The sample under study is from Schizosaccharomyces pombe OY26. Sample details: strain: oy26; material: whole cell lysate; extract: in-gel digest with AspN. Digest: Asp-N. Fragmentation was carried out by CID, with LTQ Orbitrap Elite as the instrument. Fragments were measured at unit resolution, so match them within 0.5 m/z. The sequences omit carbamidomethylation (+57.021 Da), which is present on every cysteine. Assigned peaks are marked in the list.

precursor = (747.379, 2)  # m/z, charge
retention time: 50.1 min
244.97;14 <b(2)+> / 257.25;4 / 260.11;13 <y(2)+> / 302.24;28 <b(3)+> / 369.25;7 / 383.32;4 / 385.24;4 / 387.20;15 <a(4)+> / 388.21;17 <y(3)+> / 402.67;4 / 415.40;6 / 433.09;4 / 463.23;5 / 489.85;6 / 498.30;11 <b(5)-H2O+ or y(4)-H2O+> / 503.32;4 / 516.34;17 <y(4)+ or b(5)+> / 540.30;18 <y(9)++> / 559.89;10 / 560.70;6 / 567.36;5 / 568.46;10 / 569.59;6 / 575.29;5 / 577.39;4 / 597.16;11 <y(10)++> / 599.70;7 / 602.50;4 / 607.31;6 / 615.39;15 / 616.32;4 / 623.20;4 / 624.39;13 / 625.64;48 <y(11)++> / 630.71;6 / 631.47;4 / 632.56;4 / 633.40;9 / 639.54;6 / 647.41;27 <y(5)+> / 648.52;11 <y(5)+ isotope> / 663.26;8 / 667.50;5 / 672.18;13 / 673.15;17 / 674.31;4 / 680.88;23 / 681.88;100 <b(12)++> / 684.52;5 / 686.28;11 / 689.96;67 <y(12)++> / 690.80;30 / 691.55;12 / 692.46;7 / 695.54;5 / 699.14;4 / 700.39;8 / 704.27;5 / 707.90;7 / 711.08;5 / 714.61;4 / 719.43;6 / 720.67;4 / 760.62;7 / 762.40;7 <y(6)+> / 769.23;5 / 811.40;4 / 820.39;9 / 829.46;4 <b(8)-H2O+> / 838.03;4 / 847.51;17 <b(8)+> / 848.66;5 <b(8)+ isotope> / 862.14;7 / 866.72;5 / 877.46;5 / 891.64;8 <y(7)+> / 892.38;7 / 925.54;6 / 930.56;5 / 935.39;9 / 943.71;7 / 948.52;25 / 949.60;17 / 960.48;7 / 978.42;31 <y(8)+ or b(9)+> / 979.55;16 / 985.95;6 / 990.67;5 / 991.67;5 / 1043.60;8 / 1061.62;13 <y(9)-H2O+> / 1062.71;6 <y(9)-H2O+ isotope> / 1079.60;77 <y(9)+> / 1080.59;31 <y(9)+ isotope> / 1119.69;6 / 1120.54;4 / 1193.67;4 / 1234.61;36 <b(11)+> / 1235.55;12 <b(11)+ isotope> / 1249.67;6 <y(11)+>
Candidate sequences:
  DEGITSEDMKKKI, 0.99
PTMs: none | Formula: C62H108N16O24S | Bond coverage: 10 of 12 | Protein: Iron-sulfur cluster biogenesis chaperone, mitochondrial (ssc1, P22774) | Position in protein: 626-638 | Protein's organism: Schizosaccharomyces pombe | Precursor neutral mass: 1492.743 Da | Order not fixed by the main ion series: T5-S6, M9-K10